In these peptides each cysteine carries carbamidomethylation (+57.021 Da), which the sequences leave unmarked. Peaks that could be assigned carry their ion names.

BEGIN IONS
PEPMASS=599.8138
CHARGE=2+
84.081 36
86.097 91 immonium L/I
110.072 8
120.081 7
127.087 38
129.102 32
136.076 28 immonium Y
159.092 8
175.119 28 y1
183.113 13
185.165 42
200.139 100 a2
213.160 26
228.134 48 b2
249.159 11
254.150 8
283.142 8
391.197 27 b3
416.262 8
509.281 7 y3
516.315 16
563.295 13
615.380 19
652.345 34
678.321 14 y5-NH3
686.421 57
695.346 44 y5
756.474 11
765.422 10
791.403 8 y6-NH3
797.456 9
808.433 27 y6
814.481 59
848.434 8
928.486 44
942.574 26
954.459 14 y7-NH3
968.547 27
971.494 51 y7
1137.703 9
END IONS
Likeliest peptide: NIYLGEYK[+43.0058]R
Confidence: 90%
Calculated monoisotopic mass: 1197.6142 Da
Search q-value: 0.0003
Precursor neutral mass: 1197.613 Da
Stretches of unproven order: N1-I2, G5-E6, Y7-K8

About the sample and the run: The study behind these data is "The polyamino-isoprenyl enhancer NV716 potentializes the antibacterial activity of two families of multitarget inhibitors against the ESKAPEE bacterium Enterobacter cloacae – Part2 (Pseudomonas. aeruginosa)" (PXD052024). The sample comes from Pseudomonas aeruginosa BWHPSA046. The proteins had been digested by trypsin. MS/MS acquired on Q Exactive Plus. Note that fragments of known charge are reported as if singly charged.